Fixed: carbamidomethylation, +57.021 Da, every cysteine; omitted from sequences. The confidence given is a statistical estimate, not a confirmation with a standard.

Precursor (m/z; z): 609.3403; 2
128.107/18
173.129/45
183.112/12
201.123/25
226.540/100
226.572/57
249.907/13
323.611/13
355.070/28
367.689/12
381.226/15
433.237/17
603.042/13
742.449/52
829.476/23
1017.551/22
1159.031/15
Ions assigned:
y4 433.237
y7 +PLV 742.449
y8 +S 829.476
y10 +ST 1017.551
b2 +VT 201.123
b2-H2O 183.112
a2 173.129
Potential peptides:
1) VTSTSPLVTQGK (90%)
Calculated mass: 1216.6663 Da; Backbone bonds with an ion: 4 of 11; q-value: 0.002; Neutral mass: 1216.666 Da; Peptide ends: one end was not made by the enzyme; Order taken from the database: V1-T2, S3-T4, P6-V8, T9-K12

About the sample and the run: Sample details: organism: Fervidobacterium sp; strain: DSM 21710; genome: CP126500. Proteins were subjected to digestion with trypsin. The instrument was Orbitrap Exploris 480.